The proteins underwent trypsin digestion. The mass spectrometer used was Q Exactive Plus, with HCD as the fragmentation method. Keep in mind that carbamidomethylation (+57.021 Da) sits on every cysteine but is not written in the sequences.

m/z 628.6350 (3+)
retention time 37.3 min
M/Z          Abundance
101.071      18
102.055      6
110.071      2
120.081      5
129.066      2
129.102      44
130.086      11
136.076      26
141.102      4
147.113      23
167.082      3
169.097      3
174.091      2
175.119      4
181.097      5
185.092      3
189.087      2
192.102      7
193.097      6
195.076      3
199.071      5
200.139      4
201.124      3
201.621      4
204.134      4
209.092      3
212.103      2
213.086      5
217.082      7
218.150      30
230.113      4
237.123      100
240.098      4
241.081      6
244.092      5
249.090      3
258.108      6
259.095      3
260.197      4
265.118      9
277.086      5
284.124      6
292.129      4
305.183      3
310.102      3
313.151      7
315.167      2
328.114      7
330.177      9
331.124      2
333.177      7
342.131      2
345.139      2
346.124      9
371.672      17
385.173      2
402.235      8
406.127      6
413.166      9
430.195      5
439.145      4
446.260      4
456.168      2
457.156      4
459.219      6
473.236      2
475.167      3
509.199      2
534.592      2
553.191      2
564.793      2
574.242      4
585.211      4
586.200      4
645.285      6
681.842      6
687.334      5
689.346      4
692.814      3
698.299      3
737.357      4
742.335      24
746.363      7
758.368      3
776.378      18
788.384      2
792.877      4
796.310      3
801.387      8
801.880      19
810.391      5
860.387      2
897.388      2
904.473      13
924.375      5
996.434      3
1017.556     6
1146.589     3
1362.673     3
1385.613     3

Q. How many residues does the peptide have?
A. 16 residues long.

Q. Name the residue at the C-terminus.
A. Residue: lysine (K).

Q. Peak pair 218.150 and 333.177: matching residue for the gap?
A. The difference is 115.027, which corresponds to aspartate (D), residue mass 115.027.

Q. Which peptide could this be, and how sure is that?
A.
#1 TYQESEEIKSNELDAK | 99%

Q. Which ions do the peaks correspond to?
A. 101.071 imm. Q, 102.055 imm. E, 129.102 y1-H2O, 130.086 y1-NH3, 136.076 imm. Y, 147.113 y1, 189.087 ES-CO internal, 199.071 ES-H2O internal, 200.139 y2-H2O, 201.124 y2-NH3, 217.082 ES internal, 218.150 y2, 230.113 QE-CO internal, 237.123 a2, 240.098 QE-H2O internal, 244.092 NE internal, 258.108 QE internal, 265.118 b2, 292.129 YQ internal, 315.167 y3-H2O, 328.114 ESE-H2O internal, 330.177 KSN internal, 331.124 SNE internal, 333.177 y3, 345.139 QES internal, 346.124 ESE internal, 446.260 y4, 459.219 KSNE internal, 475.167 ESEE internal, 564.793 y10-H2O++, 681.842 y12++, 689.346 y6, 737.357 y13-H2O++, 746.363 y13++, 758.368 y7-H2O, 776.378 y7, 801.387 y14-H2O++, 801.880 y14-NH3++, 810.391 y14++, 860.387 b15-H2O++, 904.473 y8, 1017.556 y9, 1146.589 y10, 1362.673 y12

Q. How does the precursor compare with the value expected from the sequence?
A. +1.9 ppm, based on a calculated m/z of 628.6338.

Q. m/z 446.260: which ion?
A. Peak at m/z 446.260, assigned y4: the last 4 residues (LDAK), charge 1+.